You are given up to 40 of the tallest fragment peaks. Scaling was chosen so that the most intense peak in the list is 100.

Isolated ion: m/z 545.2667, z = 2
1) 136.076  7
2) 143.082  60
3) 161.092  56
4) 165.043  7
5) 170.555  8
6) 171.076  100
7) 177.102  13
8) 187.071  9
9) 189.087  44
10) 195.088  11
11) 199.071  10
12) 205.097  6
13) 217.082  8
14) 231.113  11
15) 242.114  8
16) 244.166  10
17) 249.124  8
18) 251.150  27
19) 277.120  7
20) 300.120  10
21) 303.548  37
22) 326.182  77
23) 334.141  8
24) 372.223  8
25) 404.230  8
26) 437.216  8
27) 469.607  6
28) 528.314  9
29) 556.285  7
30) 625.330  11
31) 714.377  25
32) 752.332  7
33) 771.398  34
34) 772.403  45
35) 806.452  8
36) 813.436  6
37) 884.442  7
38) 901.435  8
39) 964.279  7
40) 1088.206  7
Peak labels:
326.182,y_3 +HGL
625.330,y_6 +GEL
772.403,y_7 +F
901.435,y_8 +E
189.087,b_2 +TS
171.076,b_2-H2O
300.120,b_3-H2O
161.092,a_2
177.102,int. FG-CO
187.071,int. GE
195.088,int. HG
199.071,int. SE-H2O
205.097,int. FG
217.082,int. SE
249.124,int. EF-CO
251.150,int. LH
277.120,int. EF
334.141,int. EFG
437.216,int. GELH
Suggested sequence: TSEFGELHGL 75%; alternatively anything else 25%

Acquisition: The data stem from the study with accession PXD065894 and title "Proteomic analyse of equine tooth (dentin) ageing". Species of origin: Equus caballus. Conditions of this sample: material: dentin. The digesting enzyme was trypsin. Spectrometer: Q Exactive HF.